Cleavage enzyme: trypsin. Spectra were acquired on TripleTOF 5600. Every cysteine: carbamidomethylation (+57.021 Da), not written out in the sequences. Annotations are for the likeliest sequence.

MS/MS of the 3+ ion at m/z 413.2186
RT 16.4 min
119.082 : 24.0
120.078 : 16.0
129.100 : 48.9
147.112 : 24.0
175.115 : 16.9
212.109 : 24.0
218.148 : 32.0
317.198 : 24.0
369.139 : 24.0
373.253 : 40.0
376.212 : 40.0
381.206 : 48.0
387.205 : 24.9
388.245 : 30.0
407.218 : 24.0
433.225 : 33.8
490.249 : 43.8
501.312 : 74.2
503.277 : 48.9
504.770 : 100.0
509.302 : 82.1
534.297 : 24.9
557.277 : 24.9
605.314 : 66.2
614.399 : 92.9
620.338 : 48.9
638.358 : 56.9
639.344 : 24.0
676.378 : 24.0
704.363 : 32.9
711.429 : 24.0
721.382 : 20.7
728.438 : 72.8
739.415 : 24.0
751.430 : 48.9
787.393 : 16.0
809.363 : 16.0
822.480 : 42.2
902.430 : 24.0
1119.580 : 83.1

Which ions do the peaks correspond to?
147.11: y1
218.15: y2
381.21: y3
509.30: y4
638.36: y5
751.43: y6
376.21: y6 2+
822.48: y7
504.77: y9 2+
620.34: y5-H2O
1119.58: y10-NH3
407.22: prec-H2O 3+

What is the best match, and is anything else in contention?
  TQGEALEKYAK 0.99

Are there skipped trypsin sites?
1 (after K8).

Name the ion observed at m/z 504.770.
m/z 504.770 is identified as y9 2+, representing the last 9 residues (GEALEKYAK), charge 2+.